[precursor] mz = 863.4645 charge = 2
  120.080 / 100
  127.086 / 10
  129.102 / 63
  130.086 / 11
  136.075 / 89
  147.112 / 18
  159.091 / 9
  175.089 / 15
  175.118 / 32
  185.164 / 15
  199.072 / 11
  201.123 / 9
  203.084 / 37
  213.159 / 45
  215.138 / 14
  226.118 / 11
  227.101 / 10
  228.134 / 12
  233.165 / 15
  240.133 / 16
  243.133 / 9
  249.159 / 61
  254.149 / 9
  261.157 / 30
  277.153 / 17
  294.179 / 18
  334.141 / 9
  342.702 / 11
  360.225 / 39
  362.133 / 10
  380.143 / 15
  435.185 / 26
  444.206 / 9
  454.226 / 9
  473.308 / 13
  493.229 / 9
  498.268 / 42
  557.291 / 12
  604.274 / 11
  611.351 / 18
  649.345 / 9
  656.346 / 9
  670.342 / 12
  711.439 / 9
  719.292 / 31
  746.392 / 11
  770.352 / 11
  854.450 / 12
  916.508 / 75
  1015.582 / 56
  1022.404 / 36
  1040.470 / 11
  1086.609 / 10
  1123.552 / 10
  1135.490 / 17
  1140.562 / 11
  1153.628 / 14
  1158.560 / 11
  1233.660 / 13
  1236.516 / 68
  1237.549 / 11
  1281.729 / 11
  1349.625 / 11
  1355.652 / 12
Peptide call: IYTDFAVGLDSAIVNK
Posterior probability: 90%
Runners-up: n/a
Order not shown by the fragments: I1-Y2, T3-D4, G8-L9, D10-A12
Peak assignments: 120.08: Imm-F, 129.10: y(1)-H2O+, 130.09: y(1)-NH3+, 136.08: Imm-Y, 147.11: y(1)+, 185.16: internal IV-CO, 213.16: internal IV, 228.13: internal AVG, 249.16: a(2)+, 261.16: y(2)+, 277.15: b(2)+, 334.14: internal DFA, 360.23: y(3)+, 362.13: internal YTD-H2O, 380.14: internal YTD, 435.19: internal TDFA, 473.31: y(4)+, 493.23: b(4)+, 746.39: y(7)+, 854.45: precursor-H2O++, 916.51: y(9)+, 1015.58: y(10)+, 1086.61: y(11)+, 1233.66: y(12)+

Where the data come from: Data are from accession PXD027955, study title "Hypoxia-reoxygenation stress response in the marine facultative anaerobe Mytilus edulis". Species sampled: Mytilus edulis. Experimental condition: material: digestive gland mitochondria; extract: phosphoprotein enrichment; treatment: normoxic control. Proteins were digested with trypsin. Mass spectrometer used: Q Exactive.